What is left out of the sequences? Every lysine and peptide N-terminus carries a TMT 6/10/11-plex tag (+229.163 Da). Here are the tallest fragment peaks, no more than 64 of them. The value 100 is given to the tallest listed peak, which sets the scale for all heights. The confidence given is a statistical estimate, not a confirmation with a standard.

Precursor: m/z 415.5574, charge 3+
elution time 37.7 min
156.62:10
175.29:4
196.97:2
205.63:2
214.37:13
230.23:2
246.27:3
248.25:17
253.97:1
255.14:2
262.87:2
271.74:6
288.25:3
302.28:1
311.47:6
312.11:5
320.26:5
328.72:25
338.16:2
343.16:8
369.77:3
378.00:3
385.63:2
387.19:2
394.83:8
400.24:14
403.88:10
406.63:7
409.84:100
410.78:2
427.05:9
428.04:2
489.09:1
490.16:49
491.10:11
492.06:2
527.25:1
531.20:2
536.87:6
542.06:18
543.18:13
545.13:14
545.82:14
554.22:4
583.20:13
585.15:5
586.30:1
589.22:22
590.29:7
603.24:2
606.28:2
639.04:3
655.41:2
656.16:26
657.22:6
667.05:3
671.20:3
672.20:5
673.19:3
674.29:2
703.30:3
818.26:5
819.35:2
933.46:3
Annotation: 312.11 -> y2+ +RH; 156.62 -> y2++; 427.05 -> y3+ +D; 542.06 -> y4+ +D; 656.16 -> y5+ +N; 328.72 -> y5++; 378.00 -> y6++ +V; 343.16 -> b1+ +I; 490.16 -> b2+ +F; 589.22 -> b3+ +V; 703.30 -> b4+ +N; 818.26 -> b5+ +D; 933.46 -> b6+ +D; 545.13 -> b7++ +R; 428.04 -> y3+ iso1; 491.10 -> b2+ iso1; 590.29 -> b3+ iso1; 657.22 -> y5+ iso1; 819.35 -> b5+ iso1
Best hit: IFVNDDRH - secure
Modifications: only the fixed ones; Theoretical neutral mass: 1243.6512 Da; Precursor error: -0.7 ppm; Matched intensity: 43%; Cleavages seen: 7 of 7; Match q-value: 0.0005; Protein match: Interleukin enhancer-binding factor 3 (ILF3, Q12906); Species: Homo sapiens; Specificity: one end was not made by the enzyme

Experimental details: Source organism: Homo sapiens. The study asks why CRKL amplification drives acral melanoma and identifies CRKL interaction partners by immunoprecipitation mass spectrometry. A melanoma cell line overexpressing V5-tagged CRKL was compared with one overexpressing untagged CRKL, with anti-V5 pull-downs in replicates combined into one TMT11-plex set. The sample: strain: WM3918; material: melanoma cells; genotype: CRKL overexpression; extract: anti-V5 immunoprecipitation; multiplexed groups: V5-tagged CRKL bait (6 replicates) and untagged CRKL control (5 replicates). Digestion enzyme: trypsin. Note that the data were acquired on Orbitrap Fusion Lumos with CID fragmentation. The fragment scans are low resolution (about ±0.5 m/z).